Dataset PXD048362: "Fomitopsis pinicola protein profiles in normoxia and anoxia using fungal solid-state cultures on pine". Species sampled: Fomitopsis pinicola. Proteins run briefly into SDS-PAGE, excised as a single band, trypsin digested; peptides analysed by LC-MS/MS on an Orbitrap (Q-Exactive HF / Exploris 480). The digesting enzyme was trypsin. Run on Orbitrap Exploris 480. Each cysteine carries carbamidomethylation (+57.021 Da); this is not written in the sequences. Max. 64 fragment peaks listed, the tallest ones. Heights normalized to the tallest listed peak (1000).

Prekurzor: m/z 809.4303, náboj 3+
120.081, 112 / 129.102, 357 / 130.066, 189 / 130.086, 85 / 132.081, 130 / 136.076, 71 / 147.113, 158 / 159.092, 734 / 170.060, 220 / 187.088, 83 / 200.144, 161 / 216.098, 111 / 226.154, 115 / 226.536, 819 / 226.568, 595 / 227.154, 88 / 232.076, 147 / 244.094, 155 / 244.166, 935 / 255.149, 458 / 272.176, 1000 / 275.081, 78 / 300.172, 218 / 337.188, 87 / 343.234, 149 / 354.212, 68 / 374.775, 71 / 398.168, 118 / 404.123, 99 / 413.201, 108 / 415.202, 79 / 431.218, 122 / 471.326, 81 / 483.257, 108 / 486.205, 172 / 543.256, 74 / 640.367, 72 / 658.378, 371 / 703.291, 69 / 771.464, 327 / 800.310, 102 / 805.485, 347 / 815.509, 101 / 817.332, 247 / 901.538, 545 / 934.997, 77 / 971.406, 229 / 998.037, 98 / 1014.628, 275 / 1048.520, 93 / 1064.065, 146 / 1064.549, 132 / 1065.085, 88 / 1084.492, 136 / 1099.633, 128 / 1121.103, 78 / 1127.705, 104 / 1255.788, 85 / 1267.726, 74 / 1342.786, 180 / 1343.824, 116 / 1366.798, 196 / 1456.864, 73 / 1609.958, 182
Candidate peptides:
#1 WLDQCNPGLSQLISETLKVPK [99%]
PTMs: only the fixed ones | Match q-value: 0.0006 | Source protein: Alpha-1,4 glucan phosphorylase (FOMPIDRAFT_1124792, S8FLU7) | Residues: 523-543
Assigned peaks:
129.102  y1-H2O
130.086  y1-NH3
147.113  y1
159.092  W immonium
216.098  internal-SQ
226.154  y2-H2O
244.094  internal-DQ
244.166  y2
272.176  a2
275.081  internal-CN
300.172  b2
343.234  y3
404.123  internal-DQC
415.202  b3
431.218  internal-ISET
471.326  y4
483.257  internal-PGLSQ
543.256  b4
703.291  b5
800.310  b6-NH3
805.485  y15²⁺
817.332  b6
901.538  y8
971.406  b8
998.037  y18-NH3²⁺
1014.628  y9
1064.065  y19²⁺
1084.492  b9
1127.705  y10
1342.786  y12
1609.958  y15